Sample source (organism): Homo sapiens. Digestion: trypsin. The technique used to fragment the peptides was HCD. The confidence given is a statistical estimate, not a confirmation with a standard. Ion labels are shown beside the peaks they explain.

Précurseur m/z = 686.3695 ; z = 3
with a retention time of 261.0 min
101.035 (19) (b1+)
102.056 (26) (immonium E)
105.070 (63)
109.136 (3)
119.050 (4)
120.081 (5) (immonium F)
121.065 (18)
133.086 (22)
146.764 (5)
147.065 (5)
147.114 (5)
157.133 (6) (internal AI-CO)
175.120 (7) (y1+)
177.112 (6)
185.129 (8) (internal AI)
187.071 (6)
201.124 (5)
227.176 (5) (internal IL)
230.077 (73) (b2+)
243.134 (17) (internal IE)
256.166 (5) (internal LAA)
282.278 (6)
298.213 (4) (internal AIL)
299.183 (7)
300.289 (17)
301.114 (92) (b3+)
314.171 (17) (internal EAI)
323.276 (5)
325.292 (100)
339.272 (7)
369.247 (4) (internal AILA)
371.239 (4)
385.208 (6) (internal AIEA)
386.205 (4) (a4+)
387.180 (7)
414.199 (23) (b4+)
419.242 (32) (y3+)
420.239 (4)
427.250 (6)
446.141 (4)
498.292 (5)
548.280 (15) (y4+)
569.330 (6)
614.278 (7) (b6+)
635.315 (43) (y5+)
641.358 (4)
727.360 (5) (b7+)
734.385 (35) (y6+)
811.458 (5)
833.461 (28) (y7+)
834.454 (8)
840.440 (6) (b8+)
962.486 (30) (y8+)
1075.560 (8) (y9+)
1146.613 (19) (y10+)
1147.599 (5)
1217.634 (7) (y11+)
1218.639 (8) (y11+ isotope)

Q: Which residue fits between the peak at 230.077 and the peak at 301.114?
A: Observed 71.037, residue mass 71.037, matched to alanine (A).

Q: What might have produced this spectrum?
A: [Carbamyl]-GEAIEAILAALEVVSEPFR (99%)